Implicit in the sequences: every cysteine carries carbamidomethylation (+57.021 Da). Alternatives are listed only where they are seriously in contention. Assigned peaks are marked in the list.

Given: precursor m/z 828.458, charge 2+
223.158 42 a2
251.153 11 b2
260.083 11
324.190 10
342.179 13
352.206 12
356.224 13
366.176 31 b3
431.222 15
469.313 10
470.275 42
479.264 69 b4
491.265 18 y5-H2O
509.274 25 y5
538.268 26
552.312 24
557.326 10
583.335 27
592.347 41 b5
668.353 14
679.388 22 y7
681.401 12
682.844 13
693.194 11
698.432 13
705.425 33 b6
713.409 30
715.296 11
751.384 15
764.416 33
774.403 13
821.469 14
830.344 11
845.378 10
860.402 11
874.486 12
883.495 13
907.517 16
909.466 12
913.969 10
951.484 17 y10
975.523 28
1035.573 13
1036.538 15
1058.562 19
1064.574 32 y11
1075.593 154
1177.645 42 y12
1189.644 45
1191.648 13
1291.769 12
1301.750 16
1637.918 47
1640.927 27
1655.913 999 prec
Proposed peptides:
1. HIDILINSAGIASFGK	0.90
Theoretical neutral mass: 1654.9043 Da | Share of listed intensity explained: 61% | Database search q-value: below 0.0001 | Organism: Flavobacterium johnsoniae | Measured neutral mass: 1654.901 Da | Residues whose order the peaks leave open: H1-I2, N7-A9, G10-I11, A12-K16

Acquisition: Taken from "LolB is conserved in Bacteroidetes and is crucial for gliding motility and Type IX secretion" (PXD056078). The biological material was derived from Flavobacterium johnsoniae. Digested with trypsin. Acquisition instrument: timsTOF Pro.